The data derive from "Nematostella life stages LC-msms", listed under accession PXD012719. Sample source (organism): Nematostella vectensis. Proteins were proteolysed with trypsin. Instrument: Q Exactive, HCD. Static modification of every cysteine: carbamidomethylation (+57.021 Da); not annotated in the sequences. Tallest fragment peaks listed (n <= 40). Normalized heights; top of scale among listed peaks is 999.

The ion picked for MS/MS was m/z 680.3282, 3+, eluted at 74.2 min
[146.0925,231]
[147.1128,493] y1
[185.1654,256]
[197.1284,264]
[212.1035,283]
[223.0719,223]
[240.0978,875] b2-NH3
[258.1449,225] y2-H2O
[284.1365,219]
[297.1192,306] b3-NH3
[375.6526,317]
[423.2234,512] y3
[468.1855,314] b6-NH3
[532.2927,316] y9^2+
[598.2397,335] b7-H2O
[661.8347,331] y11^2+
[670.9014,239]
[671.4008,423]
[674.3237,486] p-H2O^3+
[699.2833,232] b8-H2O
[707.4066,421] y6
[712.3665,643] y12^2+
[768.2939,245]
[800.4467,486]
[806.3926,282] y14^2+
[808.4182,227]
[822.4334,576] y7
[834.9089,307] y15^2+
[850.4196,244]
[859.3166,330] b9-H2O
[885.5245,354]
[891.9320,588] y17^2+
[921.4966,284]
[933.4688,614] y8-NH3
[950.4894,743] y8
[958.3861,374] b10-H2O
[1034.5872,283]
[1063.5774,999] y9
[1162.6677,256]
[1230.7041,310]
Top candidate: QQGGGGMTCVIQDGKVFEK, 99%
Formula: C85H139N25O29S2
Mass error: +0.8 ppm
Share of listed intensity explained: 67%
Backbone bonds with an ion: 11 of 18
Protein match: coproporphyrinogen oxidase (NEMVEDRAFT_v1g229388, A7S4S5)
Position in protein: 53-71
Taxon: Nematostella vectensis
Precursor neutral mass: 2037.963 Da
Stretches of unproven order: G6-M7, C9-V10, G14-V16, F17-E18